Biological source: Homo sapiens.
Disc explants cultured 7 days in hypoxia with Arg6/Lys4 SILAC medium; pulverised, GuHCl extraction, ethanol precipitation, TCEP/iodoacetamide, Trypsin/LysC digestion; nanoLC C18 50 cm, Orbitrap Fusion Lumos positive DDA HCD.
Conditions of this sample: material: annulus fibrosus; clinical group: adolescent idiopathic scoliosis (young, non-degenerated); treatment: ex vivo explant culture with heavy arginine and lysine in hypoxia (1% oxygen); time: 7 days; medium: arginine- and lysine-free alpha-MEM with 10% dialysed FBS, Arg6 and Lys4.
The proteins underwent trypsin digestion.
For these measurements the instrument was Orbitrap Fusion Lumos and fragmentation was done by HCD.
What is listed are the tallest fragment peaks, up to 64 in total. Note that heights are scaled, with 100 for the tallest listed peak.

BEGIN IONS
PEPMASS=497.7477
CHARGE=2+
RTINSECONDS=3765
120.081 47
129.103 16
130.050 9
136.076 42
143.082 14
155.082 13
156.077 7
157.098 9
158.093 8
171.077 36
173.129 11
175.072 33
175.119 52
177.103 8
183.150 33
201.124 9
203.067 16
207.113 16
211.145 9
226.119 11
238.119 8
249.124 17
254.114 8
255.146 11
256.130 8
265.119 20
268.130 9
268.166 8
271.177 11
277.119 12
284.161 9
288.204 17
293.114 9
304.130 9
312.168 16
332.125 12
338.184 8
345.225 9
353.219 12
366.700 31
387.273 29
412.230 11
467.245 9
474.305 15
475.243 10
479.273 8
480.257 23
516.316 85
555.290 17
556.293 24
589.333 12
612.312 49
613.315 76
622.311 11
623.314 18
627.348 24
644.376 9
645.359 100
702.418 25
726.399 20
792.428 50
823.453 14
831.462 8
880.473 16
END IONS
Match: DSFQ(deam)EVLR 0.99
Chemical formula: C43H67N11O16
Mass error: +4.1 ppm
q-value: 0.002
Organism: Homo sapiens
Precursor neutral mass: 993.481 Da
Fragment assignments: {"y_1+": 175.119, "y_2+": 288.204, "y_3+": 387.273, "y_4+": 516.316, "y_5+": 645.359, "y_6+": 792.428, "b_2+": 203.067, "y_1-NH3+": 158.093, "y_2-NH3+": 271.177, "y_5-H2O+": 627.348, "b_3-H2O+": 332.125, "a_2+": 175.072, "F immonium": 120.081}